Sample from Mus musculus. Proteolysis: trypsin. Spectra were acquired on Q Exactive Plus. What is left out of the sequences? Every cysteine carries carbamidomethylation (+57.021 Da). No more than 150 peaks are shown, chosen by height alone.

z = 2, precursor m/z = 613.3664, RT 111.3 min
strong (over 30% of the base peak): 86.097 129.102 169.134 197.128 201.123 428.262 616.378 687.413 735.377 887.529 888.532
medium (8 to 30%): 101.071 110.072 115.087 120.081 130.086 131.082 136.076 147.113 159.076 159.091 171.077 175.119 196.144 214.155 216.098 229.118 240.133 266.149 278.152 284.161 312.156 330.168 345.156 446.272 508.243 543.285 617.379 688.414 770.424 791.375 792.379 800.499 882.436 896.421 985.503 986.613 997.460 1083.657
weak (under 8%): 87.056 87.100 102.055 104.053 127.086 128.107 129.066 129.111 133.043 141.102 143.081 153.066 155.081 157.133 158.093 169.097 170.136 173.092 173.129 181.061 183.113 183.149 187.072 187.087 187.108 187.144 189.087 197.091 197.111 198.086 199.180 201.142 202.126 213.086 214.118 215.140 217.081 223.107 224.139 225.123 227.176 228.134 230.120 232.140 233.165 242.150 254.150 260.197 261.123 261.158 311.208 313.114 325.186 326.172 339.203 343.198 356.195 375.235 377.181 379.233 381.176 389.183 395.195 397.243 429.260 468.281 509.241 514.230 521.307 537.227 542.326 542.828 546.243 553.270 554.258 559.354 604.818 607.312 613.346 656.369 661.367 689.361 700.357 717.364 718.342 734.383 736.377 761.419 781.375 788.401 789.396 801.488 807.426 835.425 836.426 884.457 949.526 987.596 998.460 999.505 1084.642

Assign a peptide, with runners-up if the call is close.
AAPVSLAGLATVR
Confidence: high

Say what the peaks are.
86.097 imm(L/I)
87.100 imm(L/I) M+1
115.087 a2
143.081 b2
158.093 y1-NH3
175.119 y1
240.133 b3
242.150 internal LAG
266.149 internal PVS-H2O
284.161 internal PVS
311.208 a4
339.203 b4
343.198 internal GLAT
375.235 y3
397.243 internal PVSL
428.262 y4-H2O
446.272 y4
468.281 internal PVSLA
521.307 b6-H2O
542.326 y11 2+
542.828 y11 2+ M+1
559.354 y5
616.378 y6
617.379 y6 M+1
687.413 y7
688.414 y7 M+1
800.499 y8
887.529 y9
888.532 y9 M+1
1083.657 y11

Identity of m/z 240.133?
The ion b3 gives the peak at m/z 240.133; it corresponds to the first 3 residues (AAP), charge 1+.

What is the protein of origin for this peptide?
Disabled homolog 2-interacting protein (Dab2ip, Q3UHC7), residues 789 to 801.

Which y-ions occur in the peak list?
y1, y3, y4, y5, y6, y7, y8, y9 and y11.